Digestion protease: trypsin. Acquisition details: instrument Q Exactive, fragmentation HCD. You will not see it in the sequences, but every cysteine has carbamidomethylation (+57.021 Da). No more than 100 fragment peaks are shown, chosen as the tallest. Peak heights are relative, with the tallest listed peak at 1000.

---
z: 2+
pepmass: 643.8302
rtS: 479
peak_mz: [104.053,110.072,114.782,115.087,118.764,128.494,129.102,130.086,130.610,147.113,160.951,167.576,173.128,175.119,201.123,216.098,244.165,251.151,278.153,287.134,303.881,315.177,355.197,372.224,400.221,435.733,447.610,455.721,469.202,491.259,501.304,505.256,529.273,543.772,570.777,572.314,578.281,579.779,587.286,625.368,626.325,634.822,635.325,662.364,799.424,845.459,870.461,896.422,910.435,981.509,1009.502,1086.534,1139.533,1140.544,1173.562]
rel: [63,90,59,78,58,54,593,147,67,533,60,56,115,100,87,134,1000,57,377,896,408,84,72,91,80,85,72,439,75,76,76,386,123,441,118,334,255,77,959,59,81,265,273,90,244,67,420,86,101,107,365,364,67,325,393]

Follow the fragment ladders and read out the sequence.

The precursor appears at m/z 643.8302 with charge 2+; its neutral mass is 1285.646 Da.

Beginning at water plus a proton (19.018), read the y ions from the C-terminus:
y1 147.113: +128.095 = K
y2 278.153: +131.040 = M
y ion 662.364: +384.211 = an unresolved gap
y ion 799.424: +137.060 = H
y ion 870.461: +71.037 = A
y ion 1086.534: +216.073 = a gap consistent with D + T, or E + S
y ion 1173.562: +87.028 = S
Between the last y ion and the whole peptide (MH+): 113.09 = L/I

Take a proton (1.007) as the start and read the b series from the N-terminus:
b2 201.123: +200.116 = a gap consistent with L/I + S, or T + V
b ion 910.435: +709.312 = an unresolved gap
b ion 1009.502: +99.067 = V
b ion 1140.544: +131.042 = M
From: last b ion; to: whole peptide (MH+ - H2O); difference: 128.10 = K

Between the cleavages of b 910.435 and y 662.364, by the precursor mass: 285.14 = a gap consistent with E + R, or V + W

Result: LS<gap 216.073>AH<gap 285.14>VMK, incomplete where a mass is shown. L = Leu or Ile.

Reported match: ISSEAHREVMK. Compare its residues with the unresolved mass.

Gap 216.073 -> SE (216.075)
Gap 285.14 -> RE (285.144)
Total: 1285.645 Da calculated, 1285.646 Da from the precursor.

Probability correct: 99%
Peak annotations: 147.11: y1, 278.15: y2, 662.36: y5, 799.42: y6, 870.46: y7, 435.73: y7²⁺, 1086.53: y9, 543.77: y9²⁺, 1173.56: y10, 587.29: y10²⁺, 201.12: b2, 910.44: b8, 455.72: b8²⁺, 1009.50: b9, 505.26: b9²⁺, 1140.54: b10, 570.78: b10²⁺, 129.10: y1-H2O, 130.09: y1-NH3, 578.28: y10-H2O²⁺, 173.13: a2, 981.51: a9, 634.82: precursor-H2O²⁺, 104.05: imm. M, 110.07: imm. H, 635.33: precursor-H2O²⁺+i